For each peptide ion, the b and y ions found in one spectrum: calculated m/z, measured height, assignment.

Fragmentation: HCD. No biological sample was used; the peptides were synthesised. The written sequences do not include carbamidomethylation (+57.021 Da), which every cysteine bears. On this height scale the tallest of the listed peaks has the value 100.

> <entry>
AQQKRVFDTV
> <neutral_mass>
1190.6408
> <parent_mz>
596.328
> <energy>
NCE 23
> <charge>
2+
118.086:1.0[y1]  200.103:26.0[b2]  219.134:17.0[y2]  328.162:8.0[b3]  334.161:3.0[y3]  429.751:18.0[b7^2]  481.229:5.0[y4]  487.264:100.0[b8^2]
496.780:22.0[y8^2]  537.788:72.0[b9^2]  560.809:11.0[y9^2]  612.358:9.0[b5]  711.426:14.0[b6]  736.399:17.0[y6]  858.494:9.0[b7]  864.494:17.0[y7]
973.521:17.0[b8]  992.552:30.0[y8]

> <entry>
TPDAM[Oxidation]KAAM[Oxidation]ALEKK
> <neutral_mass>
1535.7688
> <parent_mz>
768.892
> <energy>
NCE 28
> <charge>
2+
147.113:50.0[y1]  199.108:33.3[b2]  275.208:83.3[y2]  385.172:33.3[b4]  404.250:33.3[y3]  532.207:33.3[b5]  588.372:33.3[y5]  612.328:66.7[y11^2]
631.791:16.7[b12^2]  669.841:100.0[y12^2]  718.368:100.0[y13^2]  806.444:33.3[y7]  877.481:66.7[y8]  1005.576:33.3[y9]  1152.612:16.7[y10]  1262.576:33.3[b12]

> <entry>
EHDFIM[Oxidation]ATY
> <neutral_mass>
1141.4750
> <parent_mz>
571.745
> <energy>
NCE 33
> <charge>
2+
182.081:100.0[y1]  267.109:11.0[b2]  283.129:25.0[y2]  321.648:2.0[b5^2]  382.136:12.0[b3]  395.165:14.0[b6^2]  501.201:6.0[y4]  529.204:20.0[b4]
614.285:6.0[y5]  642.288:39.0[b5]  761.354:2.0[y6]  789.324:26.0[b6]  860.361:17.0[b7]

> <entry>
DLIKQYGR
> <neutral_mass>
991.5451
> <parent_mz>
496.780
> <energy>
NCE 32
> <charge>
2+
175.119:5.0[y1]  229.118:33.0[b2]  232.140:6.0[y2]  326.182:21.0[y5^2]  342.202:3.0[b3]  382.724:19.0[y6^2]  395.204:23.0[y3]  439.266:9.0[y7^2]
523.262:71.0[y4]  598.356:2.0[b5]  651.357:100.0[y5]  761.419:2.0[b6]  764.441:41.0[y6]